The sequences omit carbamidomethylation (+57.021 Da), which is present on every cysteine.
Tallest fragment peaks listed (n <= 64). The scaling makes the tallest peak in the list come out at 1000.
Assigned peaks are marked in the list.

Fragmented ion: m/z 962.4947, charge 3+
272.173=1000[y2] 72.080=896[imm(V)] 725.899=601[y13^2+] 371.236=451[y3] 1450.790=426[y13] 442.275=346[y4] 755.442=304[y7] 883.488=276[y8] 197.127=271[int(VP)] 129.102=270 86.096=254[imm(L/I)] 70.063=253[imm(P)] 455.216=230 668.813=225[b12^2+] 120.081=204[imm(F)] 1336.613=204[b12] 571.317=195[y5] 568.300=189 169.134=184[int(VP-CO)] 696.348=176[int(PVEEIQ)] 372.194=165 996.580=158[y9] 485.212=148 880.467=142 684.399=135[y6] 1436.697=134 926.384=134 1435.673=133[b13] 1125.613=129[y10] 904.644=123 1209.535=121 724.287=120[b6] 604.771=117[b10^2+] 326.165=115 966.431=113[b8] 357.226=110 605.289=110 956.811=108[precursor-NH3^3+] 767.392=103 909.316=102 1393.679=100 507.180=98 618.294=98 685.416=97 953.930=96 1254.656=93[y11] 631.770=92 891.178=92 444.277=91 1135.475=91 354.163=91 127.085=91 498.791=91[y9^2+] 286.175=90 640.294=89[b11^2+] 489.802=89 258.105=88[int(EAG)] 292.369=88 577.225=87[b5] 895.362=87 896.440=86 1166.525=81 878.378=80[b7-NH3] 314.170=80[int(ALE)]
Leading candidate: FNDEAFK(carb)ALEAGVPVEEIQAIEAVPR - 90%
Modifications: carbamylation on K7
Formula: C129H201N33O42
Calculated mass: 2884.4607 Da
Cleavages seen: 17 of 25
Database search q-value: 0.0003
Protein match: A-type ATP synthase subunit A (atpA, I3R1D1)
Taxon: Haloferax mediterranei
Precursor neutral mass: 2884.462 Da

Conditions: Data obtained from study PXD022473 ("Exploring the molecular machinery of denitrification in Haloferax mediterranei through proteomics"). The sample was taken from Haloferax mediterranei ATCC 33500. Experimental condition: strain: R-4 (ATCC 33500); material: membrane fraction (detergent micelles); genotype: wild type; treatment: anaerobic with 50 mM nitrate (denitrifying); time: 6 days anaerobic incubation; medium: 20% salt water with 0.5% yeast extract; extract: Triton X-100 solubilised membrane proteins; method: reversed-phase peptide LC, positive ESI QTOF, Auto MS/MS. Enzyme used for proteolysis: trypsin. Fragmentation was carried out by CID.